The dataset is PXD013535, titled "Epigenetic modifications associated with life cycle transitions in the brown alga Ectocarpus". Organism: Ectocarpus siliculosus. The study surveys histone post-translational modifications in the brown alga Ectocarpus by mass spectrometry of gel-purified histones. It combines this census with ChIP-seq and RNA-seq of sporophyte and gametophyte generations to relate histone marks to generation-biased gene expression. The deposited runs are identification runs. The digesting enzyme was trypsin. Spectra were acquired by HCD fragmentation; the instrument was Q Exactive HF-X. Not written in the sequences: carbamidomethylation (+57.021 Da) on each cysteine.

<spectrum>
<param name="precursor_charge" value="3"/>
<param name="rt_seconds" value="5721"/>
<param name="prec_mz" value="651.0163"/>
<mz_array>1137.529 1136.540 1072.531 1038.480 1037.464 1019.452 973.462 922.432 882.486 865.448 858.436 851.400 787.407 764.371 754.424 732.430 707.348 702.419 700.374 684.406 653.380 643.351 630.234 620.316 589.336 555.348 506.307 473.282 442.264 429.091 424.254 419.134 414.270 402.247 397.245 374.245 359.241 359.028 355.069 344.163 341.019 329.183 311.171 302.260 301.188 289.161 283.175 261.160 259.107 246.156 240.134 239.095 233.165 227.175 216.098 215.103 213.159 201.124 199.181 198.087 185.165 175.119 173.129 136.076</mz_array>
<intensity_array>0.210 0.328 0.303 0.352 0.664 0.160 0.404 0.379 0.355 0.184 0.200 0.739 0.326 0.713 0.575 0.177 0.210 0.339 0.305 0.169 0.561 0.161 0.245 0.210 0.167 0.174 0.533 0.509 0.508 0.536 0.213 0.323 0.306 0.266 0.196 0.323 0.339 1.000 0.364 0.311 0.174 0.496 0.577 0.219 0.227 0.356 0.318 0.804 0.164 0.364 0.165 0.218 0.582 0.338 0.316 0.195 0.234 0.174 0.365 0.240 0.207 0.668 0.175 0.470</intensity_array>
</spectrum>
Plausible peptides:
  AGSLIIFIVDASGSM[Oxidation]ALNR [99%]
Elemental formula: C85H143N23O27S; Error: +1.3 ppm; Share of listed intensity explained: 48%; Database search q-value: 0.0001; Source protein: Mg-protoporphyrin IX chelatase (CHLD, D7G476); Location: 497-515; Measured neutral mass: 1950.027 Da; Order not fixed by the main ion series: A1-S3
Annotated peaks: 175.119: y1, 289.161: y2, 402.247: y3, 473.282: y4, 620.316: y5, 707.348: y6, 764.371: y7, 851.400: y8, 922.432: y9, 1037.464: y10, 1136.540: y11, 216.098: b3, 329.183: b4, 442.264: b5, 555.348: b6, 702.419: b7, 643.351: y6-CH4SO, 700.374: y7-CH4SO, 787.407: y8-CH4SO, 858.436: y9-CH4SO, 973.462: y10-CH4SO, 1019.452: y10-H2O, 1072.531: y11-CH4SO, 198.087: b3-H2O, 311.171: b4-H2O, 424.254: b5-H2O, 684.406: b7-H2O, 301.188: a4, 414.270: a5, 374.245: internal IIF